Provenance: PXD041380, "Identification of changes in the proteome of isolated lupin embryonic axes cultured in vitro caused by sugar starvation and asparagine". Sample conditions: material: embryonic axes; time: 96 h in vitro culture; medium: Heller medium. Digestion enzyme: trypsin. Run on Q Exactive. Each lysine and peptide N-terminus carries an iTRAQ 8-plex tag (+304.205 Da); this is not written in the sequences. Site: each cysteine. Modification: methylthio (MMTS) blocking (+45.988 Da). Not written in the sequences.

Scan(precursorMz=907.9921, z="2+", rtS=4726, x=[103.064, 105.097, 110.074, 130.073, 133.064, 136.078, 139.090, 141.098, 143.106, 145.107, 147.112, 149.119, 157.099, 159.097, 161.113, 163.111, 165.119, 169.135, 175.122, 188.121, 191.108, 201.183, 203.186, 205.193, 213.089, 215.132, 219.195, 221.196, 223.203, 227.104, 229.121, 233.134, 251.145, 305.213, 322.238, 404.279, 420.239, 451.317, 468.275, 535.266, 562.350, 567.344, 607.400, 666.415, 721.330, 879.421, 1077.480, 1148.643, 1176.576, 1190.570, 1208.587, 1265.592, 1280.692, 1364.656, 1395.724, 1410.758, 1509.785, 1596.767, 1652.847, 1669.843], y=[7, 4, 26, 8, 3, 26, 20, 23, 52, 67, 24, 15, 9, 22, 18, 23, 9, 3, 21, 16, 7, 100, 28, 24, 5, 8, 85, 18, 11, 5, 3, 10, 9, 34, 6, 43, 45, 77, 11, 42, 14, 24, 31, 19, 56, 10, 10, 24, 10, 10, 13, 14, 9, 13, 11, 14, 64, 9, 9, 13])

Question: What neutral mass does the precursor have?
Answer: The value is 1813.970 Da, the product of (m/z − 1.00728) and 2.

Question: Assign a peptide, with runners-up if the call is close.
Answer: DDADWSTLGVK
Match probability: 0.99

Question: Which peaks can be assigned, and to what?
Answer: tag ion = 305.213 | b(1) = 420.239 | y(1) = 451.317 | b(2) = 535.266 | y(3) = 607.400 | b(4) = 721.330 | b(7)-H2O = 1077.480 | b(8)-H2O = 1190.570 | b(8) = 1208.587 | b(9) = 1265.592 | b(10) = 1364.656 | y(10) = 1395.724

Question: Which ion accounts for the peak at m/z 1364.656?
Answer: The peak at m/z 1364.656 is assigned to b(10), which represents the first 10 residues (DDADWSTLGV), charge 1+.

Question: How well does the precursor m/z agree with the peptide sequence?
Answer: theoretical_mz=907.9909; error=+1.4 ppm.

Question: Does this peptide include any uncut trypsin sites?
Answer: Missed cleavages: none.